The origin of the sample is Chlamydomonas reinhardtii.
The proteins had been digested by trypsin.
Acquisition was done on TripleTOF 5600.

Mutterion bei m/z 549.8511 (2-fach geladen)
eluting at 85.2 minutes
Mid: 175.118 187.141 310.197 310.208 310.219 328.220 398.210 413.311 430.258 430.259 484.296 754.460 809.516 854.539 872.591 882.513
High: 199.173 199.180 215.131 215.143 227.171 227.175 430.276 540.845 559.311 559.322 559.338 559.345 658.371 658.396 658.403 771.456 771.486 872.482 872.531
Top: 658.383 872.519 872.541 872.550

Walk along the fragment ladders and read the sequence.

Precursor record: m/z 549.8511 | charge 2+ | neutral mass 1097.688 Da.

Series: y; read from: C-terminus; start: water plus a proton (19.018):
y1 175.118: +156.100 = R
y? 430.276: +255.158 = a gap (could be R + V, in either order)
y? 559.322: +129.046 = E
y? 658.383: +99.061 = V
y? 771.486: +113.103 = L/I
y? 872.519: +101.033 = T
What is left from the last y ion to MH+: 226.18 = a mass that would fit L/I + L/I

Take a proton (1.007) as the start and read the b series from the N-terminus:
b2 227.175: +226.168 = a mass that would fit L/I + L/I
b3 328.220: +101.045 = T

That gives [gap 226.168]TLVE[gap 255.158]R; these steps do not settle the rest. Leu and Ile weigh the same, so both are written L.

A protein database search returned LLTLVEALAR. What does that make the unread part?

226.168 = LL (calculated 226.168)
255.158 = ALA (calculated 255.158)
Whole peptide: calculated 1097.681 Da, measured 1097.688.

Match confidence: confident
Fragment matches:
ion	m/z
y1	175.118
y4	430.276
y5	559.322
y6	658.383
y7	771.486
y8	872.519
b2	227.175
b3	328.220
y7-NH3	754.460
y9-H2O++	484.296
b3-H2O	310.208
a2	199.180
parent-H2O++	540.845